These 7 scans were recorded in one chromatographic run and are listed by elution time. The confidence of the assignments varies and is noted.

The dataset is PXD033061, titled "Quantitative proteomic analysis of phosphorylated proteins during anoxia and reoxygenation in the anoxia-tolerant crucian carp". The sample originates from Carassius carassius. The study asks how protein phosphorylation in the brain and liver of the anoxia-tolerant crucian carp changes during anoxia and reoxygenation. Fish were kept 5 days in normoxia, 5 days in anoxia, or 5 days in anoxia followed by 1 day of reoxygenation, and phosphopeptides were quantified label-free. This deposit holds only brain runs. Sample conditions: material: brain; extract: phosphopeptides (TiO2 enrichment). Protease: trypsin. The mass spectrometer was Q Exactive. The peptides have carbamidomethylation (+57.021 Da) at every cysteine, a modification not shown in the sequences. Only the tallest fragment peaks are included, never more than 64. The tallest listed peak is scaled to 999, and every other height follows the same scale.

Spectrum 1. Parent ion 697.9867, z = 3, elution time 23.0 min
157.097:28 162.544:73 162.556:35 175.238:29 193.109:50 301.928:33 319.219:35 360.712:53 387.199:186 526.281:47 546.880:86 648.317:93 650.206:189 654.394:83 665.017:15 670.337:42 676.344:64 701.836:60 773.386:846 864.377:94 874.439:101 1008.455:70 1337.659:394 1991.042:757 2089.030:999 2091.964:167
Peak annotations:
- 676.344: y6
- 773.386: y7
- 387.199: y7^2
- 874.439: y8
Putative peptide: S(ph)PPREGSQGELTPANSQTR (low); alternatively SPPREGS(ph)QGELTPANSQTR (very low)
Positional isomers that this scan does not fully resolve.

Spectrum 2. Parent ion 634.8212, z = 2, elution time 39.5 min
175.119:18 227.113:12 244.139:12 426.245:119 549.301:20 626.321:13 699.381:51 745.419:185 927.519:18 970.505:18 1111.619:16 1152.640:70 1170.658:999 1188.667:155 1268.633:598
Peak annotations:
- 175.119: y1
- 549.301: y5
- 745.419: y7
- 244.139: b2
- 927.519: y9-98
- 227.113: b2-17
- 426.245: b4-98
- 1268.633: precursor
Putative peptide: SRLS(ph)PVSSLSR (high)
Formula: C49H90N17O20P
Precursor mass error: -0.6 ppm

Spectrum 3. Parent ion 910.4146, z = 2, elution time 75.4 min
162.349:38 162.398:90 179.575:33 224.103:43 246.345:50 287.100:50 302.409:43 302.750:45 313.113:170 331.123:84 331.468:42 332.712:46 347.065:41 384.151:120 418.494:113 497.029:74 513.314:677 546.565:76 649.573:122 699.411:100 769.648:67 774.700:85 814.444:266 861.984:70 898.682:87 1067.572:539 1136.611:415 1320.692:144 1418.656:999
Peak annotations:
- 513.314: y4
- 699.411: y6
- 814.444: y7
- 1067.572: y10
- 1418.656: y13
- 331.123: b3
- 1136.611: y11-98
- 1320.692: y13-98
- 313.113: b3-18
- 384.151: b4-18
Putative peptide: DNTAPSS(ph)PGVDSVPLQR (high)
Formula: C72H119N22O31P
Precursor mass error: -0.2 ppm

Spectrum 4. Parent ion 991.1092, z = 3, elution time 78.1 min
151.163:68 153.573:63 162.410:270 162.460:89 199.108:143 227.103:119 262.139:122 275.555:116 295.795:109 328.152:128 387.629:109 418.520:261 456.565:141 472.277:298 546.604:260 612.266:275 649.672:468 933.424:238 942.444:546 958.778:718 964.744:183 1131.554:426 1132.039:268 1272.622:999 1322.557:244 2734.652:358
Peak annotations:
- 262.139: y2
- 472.277: y4
- 933.424: y8
- 1272.622: y11
- 1131.554: y21^2
- 199.108: b2
- 328.152: b3
- 612.266: b7-98
Putative peptide: TPEGSAS(ph)PVQGQHGATNPELENMSPLDK (moderate); alternatively TPEGS(ph)ASPVQGQHGATNPELENMSPLDK (very low)
Positional isomers that this scan does not fully resolve.

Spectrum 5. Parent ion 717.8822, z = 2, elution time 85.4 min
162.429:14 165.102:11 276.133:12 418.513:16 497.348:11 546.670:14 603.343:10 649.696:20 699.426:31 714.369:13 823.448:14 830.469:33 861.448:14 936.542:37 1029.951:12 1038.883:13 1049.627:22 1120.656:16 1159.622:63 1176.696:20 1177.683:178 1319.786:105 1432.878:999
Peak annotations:
- 603.343: y6
- 830.469: y8
- 1159.622: y11
- 276.133: b2
- 714.369: y7-17
Putative peptide: FQTDIVQGLTNAK (high)
Formula: C63H103N17O21
Precursor mass error: -1.1 ppm

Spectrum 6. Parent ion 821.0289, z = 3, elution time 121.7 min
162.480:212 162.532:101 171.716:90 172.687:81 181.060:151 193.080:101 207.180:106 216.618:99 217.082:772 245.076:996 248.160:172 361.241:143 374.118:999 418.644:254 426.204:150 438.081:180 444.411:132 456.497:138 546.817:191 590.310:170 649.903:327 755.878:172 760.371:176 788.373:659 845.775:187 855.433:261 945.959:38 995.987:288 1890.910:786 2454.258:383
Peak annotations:
- 248.160: y2
- 361.241: y3
- 590.310: y10^2
- 245.076: b2
- 374.118: b3
- 1890.910: y16-98
- 945.959: y16-98^2
- 217.082: a2
- 788.373: precursor-98^3
Putative peptide: DEEVLS(ph)PHKS(ph)PLDFNTMLTK (high)
Formula: C101H163N25O40P2S
Precursor mass error: -1.5 ppm

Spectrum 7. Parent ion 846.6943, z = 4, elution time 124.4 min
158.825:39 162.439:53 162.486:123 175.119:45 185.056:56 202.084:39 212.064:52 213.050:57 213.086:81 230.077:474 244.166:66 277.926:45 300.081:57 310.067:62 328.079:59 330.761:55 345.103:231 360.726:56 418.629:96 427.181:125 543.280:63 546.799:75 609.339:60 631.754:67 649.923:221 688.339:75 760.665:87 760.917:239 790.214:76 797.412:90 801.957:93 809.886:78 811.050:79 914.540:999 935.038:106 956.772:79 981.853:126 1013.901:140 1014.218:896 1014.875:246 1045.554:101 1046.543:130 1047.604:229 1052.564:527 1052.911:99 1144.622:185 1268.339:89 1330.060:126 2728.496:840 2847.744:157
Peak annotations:
- 175.119: y1
- 914.540: y8
- 935.038: y18^2
- 1047.604: y20^2
- 2728.496: y26
- 760.665: y29^4
- 230.077: b2
- 345.103: b3
- 212.064: b2-18
- 213.050: b2-17
- 328.079: b3-17
- 202.084: a2
- 427.181: internal DPDV
- 760.917: y29^4 isotope
Putative peptide: DNDPDVDLFATSPKPAVASQSSVKPVVPSLFR (low)